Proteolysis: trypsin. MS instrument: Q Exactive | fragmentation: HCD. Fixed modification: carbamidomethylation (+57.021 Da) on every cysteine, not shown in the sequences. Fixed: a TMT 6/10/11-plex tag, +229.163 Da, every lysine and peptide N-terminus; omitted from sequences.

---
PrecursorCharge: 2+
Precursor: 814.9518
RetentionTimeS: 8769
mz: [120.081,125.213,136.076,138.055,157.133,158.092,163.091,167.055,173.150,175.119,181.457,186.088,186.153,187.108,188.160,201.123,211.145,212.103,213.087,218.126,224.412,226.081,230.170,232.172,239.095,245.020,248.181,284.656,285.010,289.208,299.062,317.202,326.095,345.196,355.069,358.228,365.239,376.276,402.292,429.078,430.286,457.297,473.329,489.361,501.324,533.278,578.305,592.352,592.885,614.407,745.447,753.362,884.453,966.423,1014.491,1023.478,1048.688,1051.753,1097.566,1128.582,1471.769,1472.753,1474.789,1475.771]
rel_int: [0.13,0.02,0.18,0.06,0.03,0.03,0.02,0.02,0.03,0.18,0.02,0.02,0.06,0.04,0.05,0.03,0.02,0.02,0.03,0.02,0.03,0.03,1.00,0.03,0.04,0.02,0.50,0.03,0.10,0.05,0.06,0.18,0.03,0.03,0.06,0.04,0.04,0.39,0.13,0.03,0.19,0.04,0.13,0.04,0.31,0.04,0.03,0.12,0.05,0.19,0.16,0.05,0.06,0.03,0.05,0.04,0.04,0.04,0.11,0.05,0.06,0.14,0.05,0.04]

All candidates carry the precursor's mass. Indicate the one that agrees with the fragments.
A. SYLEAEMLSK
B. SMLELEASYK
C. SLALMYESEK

SLALMYESEK, candidate C. Matched b and y fragment ions: 2 for A, 2 for B and 9 for C.

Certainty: 98%
Annotated peaks: {"136.076": "immonium Y", "230.170": "tag ion", "289.208": "a1", "317.202": "b1", "376.276": "y1", "402.292": "a2", "430.286": "b2", "473.329": "a3", "501.324": "b3", "592.352": "y3", "614.407": "b4", "745.447": "b5", "884.453": "y5", "1128.582": "y7"}